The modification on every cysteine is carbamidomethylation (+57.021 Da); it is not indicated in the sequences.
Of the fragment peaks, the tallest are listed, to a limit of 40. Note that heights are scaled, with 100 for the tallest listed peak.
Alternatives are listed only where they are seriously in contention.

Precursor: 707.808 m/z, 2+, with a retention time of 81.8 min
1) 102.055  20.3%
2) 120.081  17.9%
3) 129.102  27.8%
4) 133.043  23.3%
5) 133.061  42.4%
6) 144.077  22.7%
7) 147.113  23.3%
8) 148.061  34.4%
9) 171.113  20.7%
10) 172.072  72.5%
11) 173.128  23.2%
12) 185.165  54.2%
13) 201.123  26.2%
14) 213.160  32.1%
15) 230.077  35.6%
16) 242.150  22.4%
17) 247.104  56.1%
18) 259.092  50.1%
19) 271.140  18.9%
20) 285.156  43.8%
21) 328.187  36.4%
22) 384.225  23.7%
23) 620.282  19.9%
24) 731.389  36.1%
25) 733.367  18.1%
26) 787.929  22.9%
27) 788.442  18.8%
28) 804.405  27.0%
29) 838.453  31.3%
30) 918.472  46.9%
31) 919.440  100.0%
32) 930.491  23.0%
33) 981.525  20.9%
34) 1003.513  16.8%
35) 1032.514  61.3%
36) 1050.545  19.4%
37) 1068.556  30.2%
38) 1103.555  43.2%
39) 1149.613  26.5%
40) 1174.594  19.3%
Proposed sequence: TVLDYNSMDVEE
Chance of being right: 0.60
Precursor neutral mass: 1413.601 Da
Peaks accounted for: imm E 102.055, y1 148.061, a2 173.128, b2 201.123, y2-H2O 259.092
Apparently also in the isolation window: LGAAAIDAIMEGQR [z=2] - b2 171.113, b3 242.150, b5 384.225, y5 620.282, y6 733.367, y7 804.405, y9 1032.514, y10 1103.555, y11 1174.594

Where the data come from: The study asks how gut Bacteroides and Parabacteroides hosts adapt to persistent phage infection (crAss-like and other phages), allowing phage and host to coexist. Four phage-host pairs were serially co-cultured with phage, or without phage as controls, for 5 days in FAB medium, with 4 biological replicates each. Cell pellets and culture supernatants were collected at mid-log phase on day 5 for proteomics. The protease here was trypsin. MS instrument: Orbitrap Exploris 480 | fragmentation: HCD.